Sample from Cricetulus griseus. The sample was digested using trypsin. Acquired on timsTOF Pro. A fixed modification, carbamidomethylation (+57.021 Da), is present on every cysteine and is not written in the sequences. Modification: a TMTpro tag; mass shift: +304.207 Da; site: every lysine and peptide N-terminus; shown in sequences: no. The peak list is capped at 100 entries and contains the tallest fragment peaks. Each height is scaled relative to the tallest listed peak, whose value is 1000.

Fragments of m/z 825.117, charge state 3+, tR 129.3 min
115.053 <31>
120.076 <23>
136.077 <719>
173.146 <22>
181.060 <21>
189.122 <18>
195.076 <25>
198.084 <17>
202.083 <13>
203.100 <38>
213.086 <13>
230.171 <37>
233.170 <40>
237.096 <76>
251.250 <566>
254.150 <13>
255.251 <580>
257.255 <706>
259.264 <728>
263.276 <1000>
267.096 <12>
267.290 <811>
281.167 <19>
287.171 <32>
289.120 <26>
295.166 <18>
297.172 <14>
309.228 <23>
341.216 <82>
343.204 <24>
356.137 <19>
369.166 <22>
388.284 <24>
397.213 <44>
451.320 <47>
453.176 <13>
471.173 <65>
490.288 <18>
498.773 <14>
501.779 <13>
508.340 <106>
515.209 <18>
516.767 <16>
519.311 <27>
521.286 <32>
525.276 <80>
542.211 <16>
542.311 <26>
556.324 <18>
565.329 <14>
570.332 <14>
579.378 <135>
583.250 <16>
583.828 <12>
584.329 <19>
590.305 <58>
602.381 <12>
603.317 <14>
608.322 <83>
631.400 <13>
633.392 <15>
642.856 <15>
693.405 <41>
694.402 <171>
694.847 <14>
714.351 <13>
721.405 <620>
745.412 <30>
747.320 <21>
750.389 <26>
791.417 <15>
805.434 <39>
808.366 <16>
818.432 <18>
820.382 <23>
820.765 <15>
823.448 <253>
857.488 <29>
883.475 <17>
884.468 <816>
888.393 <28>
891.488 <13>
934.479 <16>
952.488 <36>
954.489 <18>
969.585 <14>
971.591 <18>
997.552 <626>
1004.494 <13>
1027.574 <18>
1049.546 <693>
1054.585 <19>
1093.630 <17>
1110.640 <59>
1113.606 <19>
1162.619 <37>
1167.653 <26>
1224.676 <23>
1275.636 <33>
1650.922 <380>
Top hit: ESSIYLIGGSIPEEDAGK
Reliability: 99%
PTMs: only the fixed ones
Molecular formula: C97[13C]14H179N21[15N]4O37
Calculated monoisotopic mass: 2472.3245 Da
Intensity explained: 44%
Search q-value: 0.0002
Protein match: Omega-amidase NIT2 (Nit2, A0A9J7GYQ6)
Residues: 95-112
Taxon: Cricetulus griseus
Observed mass: 2472.329 Da
Assigned peaks:
136.077: immonium Y
202.083: int GGS
341.216: int LIGG
451.320: y_1
471.173: int PEED
508.340: y_2
516.767: y_7-NH3 2+
521.286: b_2
525.276: y_7 2+
542.211: int PEEDA
579.378: y_3
590.305: b_3-H2O
608.322: b_3
693.405: a_4
694.402: y_4
721.405: b_4
805.434: y_5-H2O
823.448: y_5
884.468: b_5
934.479: y_6-H2O
952.488: y_6
997.552: b_6
1049.546: y_7
1110.640: b_7
1162.619: y_8
1167.653: b_8
1224.676: b_9